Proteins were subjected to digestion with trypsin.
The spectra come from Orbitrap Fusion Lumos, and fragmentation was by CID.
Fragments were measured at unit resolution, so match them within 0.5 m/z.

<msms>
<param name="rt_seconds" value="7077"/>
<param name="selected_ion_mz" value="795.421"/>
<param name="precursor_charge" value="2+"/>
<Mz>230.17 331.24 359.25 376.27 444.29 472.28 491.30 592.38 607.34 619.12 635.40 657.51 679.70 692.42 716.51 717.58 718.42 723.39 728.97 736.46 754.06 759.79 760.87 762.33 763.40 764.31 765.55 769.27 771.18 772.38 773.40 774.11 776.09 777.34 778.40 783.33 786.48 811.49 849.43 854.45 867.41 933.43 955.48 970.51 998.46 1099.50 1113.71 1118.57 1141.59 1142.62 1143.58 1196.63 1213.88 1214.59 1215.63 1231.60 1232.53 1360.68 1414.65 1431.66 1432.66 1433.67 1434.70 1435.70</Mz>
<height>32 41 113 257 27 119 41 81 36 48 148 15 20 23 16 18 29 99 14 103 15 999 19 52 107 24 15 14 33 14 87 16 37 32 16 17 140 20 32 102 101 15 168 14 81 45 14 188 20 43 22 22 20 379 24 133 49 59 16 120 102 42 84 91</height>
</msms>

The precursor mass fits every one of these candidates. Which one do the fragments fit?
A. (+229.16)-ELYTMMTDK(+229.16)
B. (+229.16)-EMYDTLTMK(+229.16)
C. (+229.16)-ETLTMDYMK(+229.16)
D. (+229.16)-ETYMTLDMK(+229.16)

Choice A ((+229.16)-ELYTMMTDK(+229.16)).

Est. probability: 99%
Assigned peaks:
376.27: y1+
491.30: y2+
592.38: y3+
723.39: y4+
854.45: y5+
955.48: y6+
1118.57: y7+
1231.60: y8+
359.25: b1+
472.28: b2+
635.40: b3+
736.46: b4+
867.41: b5+
998.46: b6+
1099.50: b7+
1214.59: b8+
718.42: b4-H2O+
849.43: b5-H2O+
1196.63: b8-H2O+
331.24: a1+
444.29: a2+
607.34: a3+
786.48: precursor-H2O++
1215.63: b8+ 13C
1232.53: y8+ 13C